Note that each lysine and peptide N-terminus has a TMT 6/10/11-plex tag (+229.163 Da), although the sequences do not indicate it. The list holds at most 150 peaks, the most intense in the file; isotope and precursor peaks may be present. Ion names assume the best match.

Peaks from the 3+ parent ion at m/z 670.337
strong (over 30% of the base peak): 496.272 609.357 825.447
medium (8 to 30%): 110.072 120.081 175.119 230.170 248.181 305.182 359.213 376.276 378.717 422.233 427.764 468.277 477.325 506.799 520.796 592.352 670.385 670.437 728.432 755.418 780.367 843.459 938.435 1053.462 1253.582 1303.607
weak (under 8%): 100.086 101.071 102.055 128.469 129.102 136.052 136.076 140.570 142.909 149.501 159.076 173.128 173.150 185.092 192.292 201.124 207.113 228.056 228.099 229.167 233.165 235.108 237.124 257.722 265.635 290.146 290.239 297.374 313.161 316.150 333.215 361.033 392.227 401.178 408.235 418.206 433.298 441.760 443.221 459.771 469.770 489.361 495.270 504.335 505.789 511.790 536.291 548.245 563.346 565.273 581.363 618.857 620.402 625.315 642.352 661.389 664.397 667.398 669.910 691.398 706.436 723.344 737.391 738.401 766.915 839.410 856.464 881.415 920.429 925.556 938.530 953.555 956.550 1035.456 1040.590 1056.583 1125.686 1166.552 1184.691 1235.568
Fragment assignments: immonium Q (101.071), immonium E (102.055), immonium H (110.072), immonium F (120.081), internal GT (159.076), internal SL-CO (173.128), y1 (175.119), internal SL (201.124), internal FS-CO (207.113), intact tag (230.170), internal FS (235.108), y2 (290.146), b3^2 (305.182), internal SLD (316.150), b1 (359.213), b4^2 (378.717), y3-NH3 (401.178), y3 (418.206), b5^2 (422.233), a2 (468.277), b6-H2O^2 (469.770), b2 (496.272), b7^2 (536.291), y4-NH3 (548.245), y4 (565.273), a3 (581.363), b3 (609.357), y6 (723.344), y7 (780.367), b5-H2O (825.447), b5 (843.459), y8 (881.415), y9-H2O (920.429), y9 (938.435), b6-H2O (938.530), b6 (956.550), y10-H2O (1035.456), y10 (1053.462), y11 (1166.552), y12-H2O (1235.568), y12 (1253.582)
Top hit: EHLFSLDGTGASFQDR 0.99
Modifications: only the fixed ones | Calculated monoisotopic mass: 2007.9853 Da | Cleavages seen: 14 of 15 | Observed mass: 2007.989 Da | Order taken from the database: A11-S12

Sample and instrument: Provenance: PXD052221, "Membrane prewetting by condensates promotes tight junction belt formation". Origin (species): Canis lupus familiaris. Sample conditions: strain: MDCK-II. Digestion of the proteins employed trypsin. The instrument used was Orbitrap Fusion Lumos.